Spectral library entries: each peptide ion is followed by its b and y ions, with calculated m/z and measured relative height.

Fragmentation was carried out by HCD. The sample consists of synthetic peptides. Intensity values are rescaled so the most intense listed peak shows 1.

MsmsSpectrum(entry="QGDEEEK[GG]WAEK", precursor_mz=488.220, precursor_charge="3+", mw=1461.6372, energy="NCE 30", moz=[1033.495,930.380,904.452,775.410,688.242,667.797,639.286,594.252,581.772,559.199,533.272,517.251,452.730,430.157,388.208,347.193,301.114,276.155,267.140,186.087,147.113], y=[0.030,0.010,0.080,0.180,0.060,0.050,0.040,0.020,0.020,0.050,1.000,0.040,0.020,0.040,0.130,0.660,0.020,0.330,0.030,0.020,0.410], label=["y7","b7","y6","y5","b6","y10^2","y9^2","b9^2","y8^2","b5","y4","y7^2","y6^2","b4","y5^2","y3","b3","y2","y4^2","b2","y1"])

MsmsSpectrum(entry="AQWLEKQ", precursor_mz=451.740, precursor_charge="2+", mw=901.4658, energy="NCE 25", moz=[703.377,628.309,517.298,416.222,404.214,386.182,352.192,275.171,200.103,147.076], y=[1.000,0.040,0.210,0.050,0.170,0.110,0.040,0.150,0.580,0.080], label=["y5","b5","y4","y6^2","y3","b3","y5^2","y2","b2","y1"])

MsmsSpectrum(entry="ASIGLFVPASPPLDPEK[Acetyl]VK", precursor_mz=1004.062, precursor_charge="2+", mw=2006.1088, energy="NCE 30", moz=[1565.857,1418.789,1319.721,1222.668,1151.631,1064.599,968.543,967.546,943.525,757.409,709.898,688.403,642.382,589.334,576.319,545.329,532.803,442.266,416.287,329.182,246.181,147.113], y=[0.040,0.080,0.970,0.040,0.090,0.460,0.020,0.050,0.020,0.060,0.020,0.080,1.000,0.100,0.050,0.030,0.080,0.080,0.030,0.090,0.010,0.010], label=["y14","y13","y12","y11","y10","y9","y18^2","y8","b10","y6","y13^2","b7","y5","b6","y10^2","y4","y9^2","b5","y3","b4","y2","y1"])

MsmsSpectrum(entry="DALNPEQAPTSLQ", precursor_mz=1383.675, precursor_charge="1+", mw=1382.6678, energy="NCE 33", moz=[970.484,839.389,768.352,744.389,640.294,616.330,545.293,511.251,448.240,414.198,347.193,300.155,260.160,187.071,147.076], y=[0.160,0.290,0.070,0.030,0.050,0.310,1.000,0.030,0.040,0.130,0.060,0.090,0.070,0.050,0.120], label=["y9","b8","b7","y7","b6","y6","y5","b5","y4","b4","y3","b3","y2","b2","y1"])

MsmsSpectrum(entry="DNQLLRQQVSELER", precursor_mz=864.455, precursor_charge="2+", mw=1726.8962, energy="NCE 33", moz=[1553.792,1424.749,1311.665,1095.591,996.522,988.506,868.464,860.447,806.942,749.920,740.405,732.389,633.320,548.299,471.220,417.246,358.136,304.162,230.077,175.119], y=[0.098,0.024,0.122,0.049,0.049,0.146,0.024,0.073,1.000,0.049,0.073,0.073,0.073,0.024,0.098,0.146,0.171,0.024,0.049,0.366], label=["b13","b12","b11","b9","b8","y8","b7","y7","y13^2","y12^2","b6","y6","y5","b9^2","b4","y3","b3","y2","b2","y1"])

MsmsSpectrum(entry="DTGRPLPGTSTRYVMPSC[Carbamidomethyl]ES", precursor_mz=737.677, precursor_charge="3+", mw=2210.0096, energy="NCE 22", moz=[1053.491,988.969,908.954,816.912,751.392,737.394,710.248,579.208,395.123,235.092,217.082], y=[0.020,0.070,0.060,0.480,0.180,1.000,0.040,0.150,0.020,0.010,0.030], label=["b19^2","b18^2","b17^2","b15^2","b14^2","b7","y6","y5","y3","y2","b2"])